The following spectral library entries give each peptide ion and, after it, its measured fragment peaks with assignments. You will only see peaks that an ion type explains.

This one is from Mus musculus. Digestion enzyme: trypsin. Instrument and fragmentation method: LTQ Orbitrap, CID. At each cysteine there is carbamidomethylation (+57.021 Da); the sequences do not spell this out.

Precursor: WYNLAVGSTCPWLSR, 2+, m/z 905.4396
(262.151 0.02)[y2] (350.149 0.02)[b2] (375.234 0.03)[y3] (464.192 0.04)[b3] (549.280 0.02)[a4] (577.275 0.04)[b4] (620.317 0.02)[a5] (631.286 0.07)[b5-NH3]
(648.312 0.11)[b5] (658.365 0.35)[y5] (719.384 0.02)[a6] (721.861 0.01)[y13-H2O^2+] (730.354 0.29)[b6-NH3] (730.868 0.02)[y13^2+] (747.380 0.25)[b6] (787.375 0.05)[b7-NH3]
(804.402 0.05)[b7] (818.395 0.23)[y6] (874.406 0.02)[b8-NH3] (891.434 0.03)[b8] (896.432 0.03)[prec-H2O^2+] (919.442 0.04)[y7] (974.467 0.03)[b9-H2O] (975.449 0.02)[b9-NH3]
(992.478 0.04)[b9] (1006.473 0.16)[y8] (1045.484 0.06)[y9-H2O] (1063.494 1.00)[y9] (1134.498 0.06)[b10-H2O] (1135.479 0.02)[b10-NH3] (1144.551 0.03)[y10-H2O] (1152.510 0.08)[b10]
(1162.562 0.36)[y10] (1233.599 0.18)[y11] (1346.682 0.04)[y12] (1435.639 0.02)[b12] (1460.723 0.03)[y13] (1530.711 0.03)[b13-H2O] (1548.723 0.05)[b13] (1635.756 0.02)[b14]
ID confidence: 0.99